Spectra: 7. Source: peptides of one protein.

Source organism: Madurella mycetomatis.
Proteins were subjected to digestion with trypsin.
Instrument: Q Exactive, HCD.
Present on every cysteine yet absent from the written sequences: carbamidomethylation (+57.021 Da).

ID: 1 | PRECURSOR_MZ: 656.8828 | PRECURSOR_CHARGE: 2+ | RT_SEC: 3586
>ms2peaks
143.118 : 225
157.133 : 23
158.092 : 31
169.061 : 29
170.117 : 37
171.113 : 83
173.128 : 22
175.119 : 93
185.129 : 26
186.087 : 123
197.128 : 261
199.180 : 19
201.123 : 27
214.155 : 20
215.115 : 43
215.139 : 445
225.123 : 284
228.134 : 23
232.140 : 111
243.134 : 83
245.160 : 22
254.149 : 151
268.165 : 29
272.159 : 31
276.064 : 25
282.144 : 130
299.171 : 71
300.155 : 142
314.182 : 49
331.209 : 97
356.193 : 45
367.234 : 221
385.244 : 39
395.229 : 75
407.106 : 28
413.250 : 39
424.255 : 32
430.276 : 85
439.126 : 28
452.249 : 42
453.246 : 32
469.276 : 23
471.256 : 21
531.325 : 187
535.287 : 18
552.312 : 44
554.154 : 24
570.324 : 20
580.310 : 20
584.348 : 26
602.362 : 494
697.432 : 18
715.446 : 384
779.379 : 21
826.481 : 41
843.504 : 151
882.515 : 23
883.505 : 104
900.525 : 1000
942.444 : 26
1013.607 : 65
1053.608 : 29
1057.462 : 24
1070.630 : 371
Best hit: EIGIGQIATVVGR
Assignment confidence: 99%
Fragment assignments: 143.118 = int(IG-CO), 157.133 = int(IA-CO), 158.092 = y(1)-NH3, 171.113 = int(IG), 173.128 = int(TV-CO), 175.119 = y(1), 185.129 = int(IA), 186.087 = int(GQ), 201.123 = int(TV), 215.115 = y(2)-NH3, 215.139 = a(2), 225.123 = b(2)-H2O, 228.134 = int(GIG), 232.140 = y(2), 243.134 = b(2), 272.159 = a(3), 282.144 = b(3)-H2O, 299.171 = int(IGQ), 300.155 = b(3), 314.182 = y(3)-NH3, 331.209 = y(3), 356.193 = int(GIGQ), 385.244 = int(IATV), 395.229 = b(4)-H2O, 413.250 = y(4)-NH3, 430.276 = y(4), 452.249 = b(5)-H2O, 531.325 = y(5), 580.310 = b(6)-H2O, 584.348 = y(6)-H2O, 602.362 = y(6), 697.432 = y(7)-H2O, 715.446 = y(7), 826.481 = y(8)-NH3, 843.504 = y(8), 882.515 = y(9)-H2O, 900.525 = y(9), 1013.607 = y(10), 1053.608 = y(11)-NH3, 1070.630 = y(11)

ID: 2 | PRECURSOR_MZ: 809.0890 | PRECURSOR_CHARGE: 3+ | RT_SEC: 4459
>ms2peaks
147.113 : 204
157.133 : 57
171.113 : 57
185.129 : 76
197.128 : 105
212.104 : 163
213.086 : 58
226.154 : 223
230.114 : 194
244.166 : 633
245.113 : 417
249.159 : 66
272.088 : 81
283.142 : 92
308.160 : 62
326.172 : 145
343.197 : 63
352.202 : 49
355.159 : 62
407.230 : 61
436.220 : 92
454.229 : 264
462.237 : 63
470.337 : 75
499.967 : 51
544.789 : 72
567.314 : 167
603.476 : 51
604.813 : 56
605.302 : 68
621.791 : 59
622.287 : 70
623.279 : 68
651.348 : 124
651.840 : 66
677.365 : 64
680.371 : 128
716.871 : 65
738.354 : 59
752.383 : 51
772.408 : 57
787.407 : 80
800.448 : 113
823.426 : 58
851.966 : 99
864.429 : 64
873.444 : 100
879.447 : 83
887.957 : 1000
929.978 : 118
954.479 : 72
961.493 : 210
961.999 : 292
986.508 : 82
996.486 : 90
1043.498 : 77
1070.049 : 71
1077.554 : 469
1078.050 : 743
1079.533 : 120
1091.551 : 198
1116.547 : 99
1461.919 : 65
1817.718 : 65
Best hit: (pyro)-QITQLLGDVDRSPRPDFPYPK
Assignment confidence: 99%
Fragment assignments: 147.113 = y(1), 171.113 = int(LG), 197.128 = a(2), 212.104 = int(TQ-H2O), 213.086 = int(PD), 226.154 = y(2)-H2O, 230.114 = int(TQ), 244.166 = y(2), 308.160 = b(3)-H2O, 326.172 = b(3), 343.197 = int(ITQ), 407.230 = y(3), 436.220 = b(4)-H2O, 454.229 = b(4), 567.314 = b(5), 651.348 = y(5), 787.407 = y(13) 2+, 864.429 = y(15)-H2O 2+, 873.444 = y(15) 2+, 879.447 = b(16)-NH3 2+, 887.957 = b(16) 2+, 929.978 = y(16) 2+, 961.493 = b(17) 2+, 961.999 = b(17) 2+ isotope, 986.508 = y(17) 2+, 1091.551 = b(19) 2+

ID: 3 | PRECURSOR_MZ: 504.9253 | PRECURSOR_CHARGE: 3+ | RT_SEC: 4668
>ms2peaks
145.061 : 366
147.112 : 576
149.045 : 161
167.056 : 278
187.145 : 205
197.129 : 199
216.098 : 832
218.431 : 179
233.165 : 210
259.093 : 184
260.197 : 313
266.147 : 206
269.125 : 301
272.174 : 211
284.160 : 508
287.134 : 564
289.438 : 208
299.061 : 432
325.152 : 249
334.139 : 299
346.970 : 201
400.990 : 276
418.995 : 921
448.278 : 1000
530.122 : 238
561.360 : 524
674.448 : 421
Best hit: SGAAYMEELLSTIK
Assignment confidence: 99%
Fragment assignments: 145.061 = b(2), 147.112 = y(1), 216.098 = b(3), 259.093 = int(EE), 260.197 = y(2), 269.125 = b(4)-H2O, 287.134 = b(4), 448.278 = y(4), 561.360 = y(5), 674.448 = y(6)

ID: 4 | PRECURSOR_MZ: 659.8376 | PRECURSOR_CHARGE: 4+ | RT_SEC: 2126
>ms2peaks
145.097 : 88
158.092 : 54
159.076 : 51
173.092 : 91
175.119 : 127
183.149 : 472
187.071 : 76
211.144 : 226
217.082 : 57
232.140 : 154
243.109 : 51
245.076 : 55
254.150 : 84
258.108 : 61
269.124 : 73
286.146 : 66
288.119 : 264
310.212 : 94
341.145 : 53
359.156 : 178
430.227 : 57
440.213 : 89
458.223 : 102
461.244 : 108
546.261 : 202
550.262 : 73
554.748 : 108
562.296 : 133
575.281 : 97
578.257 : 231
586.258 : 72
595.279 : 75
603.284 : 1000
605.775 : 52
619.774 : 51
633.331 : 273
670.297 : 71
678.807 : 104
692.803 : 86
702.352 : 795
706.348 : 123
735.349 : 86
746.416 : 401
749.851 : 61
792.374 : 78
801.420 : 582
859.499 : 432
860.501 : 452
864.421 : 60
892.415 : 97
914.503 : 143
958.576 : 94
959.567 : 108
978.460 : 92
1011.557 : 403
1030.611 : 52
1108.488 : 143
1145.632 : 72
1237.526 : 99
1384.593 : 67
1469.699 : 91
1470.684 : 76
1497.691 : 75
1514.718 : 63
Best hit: ERYEKGETDEFLKPIVVGGQEGR
Assignment confidence: 99%
Fragment assignments: 158.092 = y(1)-NH3, 159.076 = int(GE-CO), 175.119 = y(1), 183.149 = int(PI-CO), 187.071 = int(GE), 211.144 = int(PI), 217.082 = int(TD), 232.140 = y(2), 243.109 = int(GGQ), 245.076 = int(DE), 258.108 = int(QE), 269.124 = b(2)-NH3, 310.212 = int(PIV), 546.261 = y(5), 550.262 = a(4), 554.748 = b(9) 2+, 578.257 = b(4), 586.258 = y(6)-NH3, 603.284 = y(6), 692.803 = b(11) 2+, 702.352 = y(7), 706.348 = b(5), 801.420 = y(8), 864.421 = a(7), 892.415 = b(7), 914.503 = y(9), 1011.557 = y(10), 1108.488 = b(9), 1237.526 = b(10), 1384.593 = b(11), 1497.691 = b(12)
Further peaks fit a co-eluting peptide: TADAVILATGASAR (2+, m/z 658.86): 173.092 = b(2), 288.119 = b(3), 359.156 = b(4), 458.223 = b(5), 461.244 = y(5), 562.296 = y(6), 633.331 = y(7), 746.416 = y(8), 859.499 = y(9)

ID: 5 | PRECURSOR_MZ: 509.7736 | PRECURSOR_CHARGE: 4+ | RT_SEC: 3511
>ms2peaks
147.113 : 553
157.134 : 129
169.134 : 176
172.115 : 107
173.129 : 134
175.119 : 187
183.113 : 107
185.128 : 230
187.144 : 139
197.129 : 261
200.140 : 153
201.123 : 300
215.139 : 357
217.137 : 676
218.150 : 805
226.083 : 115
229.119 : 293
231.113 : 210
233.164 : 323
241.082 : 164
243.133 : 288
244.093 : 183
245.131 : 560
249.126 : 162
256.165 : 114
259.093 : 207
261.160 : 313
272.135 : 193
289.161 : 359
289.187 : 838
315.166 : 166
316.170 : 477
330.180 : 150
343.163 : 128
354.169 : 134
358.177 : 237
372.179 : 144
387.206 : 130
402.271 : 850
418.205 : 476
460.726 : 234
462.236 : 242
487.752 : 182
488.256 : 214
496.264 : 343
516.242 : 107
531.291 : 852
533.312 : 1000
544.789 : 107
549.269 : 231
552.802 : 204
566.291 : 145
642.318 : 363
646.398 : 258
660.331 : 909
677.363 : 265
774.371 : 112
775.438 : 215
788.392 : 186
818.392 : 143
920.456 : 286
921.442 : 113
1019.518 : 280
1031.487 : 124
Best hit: KGEFSKNEVIEEIMLAAK
Assignment confidence: 99%
Fragment assignments: 147.113 = y(1), 157.134 = int(LA-CO), 185.128 = int(LA), 200.140 = y(2)-H2O, 201.123 = y(2)-NH3, 215.139 = int(IE-CO), 217.137 = int(IM-CO), 218.150 = y(2), 226.083 = int(NE-H2O), 229.119 = int(EV), 241.082 = int(EE-H2O), 243.133 = int(IE), 244.093 = int(NE), 245.131 = int(IM), 256.165 = int(LAA), 259.093 = int(EE), 289.187 = y(3), 315.166 = b(3), 316.170 = int(MLA), 330.180 = b(6)-H2O 2+, 343.163 = int(NEV), 354.169 = int(IEE-H2O), 372.179 = int(IEE), 387.206 = b(7)-H2O 2+, 402.271 = y(4), 460.726 = b(8) 2+, 462.236 = b(4), 533.312 = y(5), 549.269 = b(5), 646.398 = y(6), 660.331 = b(6)-NH3, 677.363 = b(6), 774.371 = b(7)-NH3, 775.438 = y(7), 920.456 = b(8), 1019.518 = b(9)

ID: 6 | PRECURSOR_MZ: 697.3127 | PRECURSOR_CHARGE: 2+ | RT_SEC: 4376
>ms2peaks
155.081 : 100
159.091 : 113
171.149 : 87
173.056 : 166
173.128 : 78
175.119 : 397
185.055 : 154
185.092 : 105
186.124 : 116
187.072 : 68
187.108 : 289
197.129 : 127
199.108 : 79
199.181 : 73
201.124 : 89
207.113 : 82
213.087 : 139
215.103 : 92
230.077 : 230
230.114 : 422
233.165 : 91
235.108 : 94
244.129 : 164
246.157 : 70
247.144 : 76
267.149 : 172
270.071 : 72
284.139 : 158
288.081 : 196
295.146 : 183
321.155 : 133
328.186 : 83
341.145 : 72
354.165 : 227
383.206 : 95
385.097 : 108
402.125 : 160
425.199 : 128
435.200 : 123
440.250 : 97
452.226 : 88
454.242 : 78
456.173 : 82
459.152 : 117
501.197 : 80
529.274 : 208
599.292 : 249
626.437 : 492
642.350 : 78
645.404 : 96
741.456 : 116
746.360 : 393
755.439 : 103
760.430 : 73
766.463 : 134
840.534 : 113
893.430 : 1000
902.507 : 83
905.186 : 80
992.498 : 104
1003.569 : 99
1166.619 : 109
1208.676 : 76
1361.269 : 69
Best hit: DGDNVFFFNYR
Assignment confidence: 99%
Fragment assignments: 173.056 = b(2), 175.119 = y(1), 270.071 = b(3)-H2O, 288.081 = b(3), 321.155 = y(2)-NH3, 385.097 = b(4)-NH3, 402.125 = b(4), 435.200 = y(3)-NH3, 452.226 = y(3), 501.197 = b(5), 599.292 = y(4), 746.360 = y(5), 893.430 = y(6), 992.498 = y(7)

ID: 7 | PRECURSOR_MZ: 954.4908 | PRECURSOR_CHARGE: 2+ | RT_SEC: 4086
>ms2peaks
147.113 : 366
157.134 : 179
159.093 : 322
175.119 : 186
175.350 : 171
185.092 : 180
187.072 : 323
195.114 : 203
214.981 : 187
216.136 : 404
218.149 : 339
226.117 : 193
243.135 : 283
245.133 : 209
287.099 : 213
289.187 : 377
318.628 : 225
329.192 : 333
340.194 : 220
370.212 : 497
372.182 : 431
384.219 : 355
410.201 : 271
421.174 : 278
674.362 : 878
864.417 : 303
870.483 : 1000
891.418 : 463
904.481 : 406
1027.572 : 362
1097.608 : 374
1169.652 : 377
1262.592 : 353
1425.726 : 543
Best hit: GEFSKNEVIEEIMLAAK
Assignment confidence: 99%
Fragment assignments: 147.113 = y(1), 187.072 = b(2), 218.149 = y(2), 289.187 = y(3), 421.174 = b(4), 891.418 = b(8), 904.481 = y(8), 1262.592 = b(11)

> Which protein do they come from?
2,3-bisphosphoglycerate-independent phosphoglycerate mutase (MMYC01_206046, A0A175VZ47).

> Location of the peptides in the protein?
KGEFSKNEVIEEIMLAAK (93-110), GEFSKNEVIEEIMLAAK (94-110), SGAAYMEELLSTIK (164-177), EIGIGQIATVVGR (178-190), ERYEKGETDEFLKPIVVGGQEGR (227-249), DGDNVFFFNYR (252-262), QITQLLGDVDRSPRPDFPYPK (268-288).

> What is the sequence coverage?
The coverage comes to 100 of 519 residues, or 19%.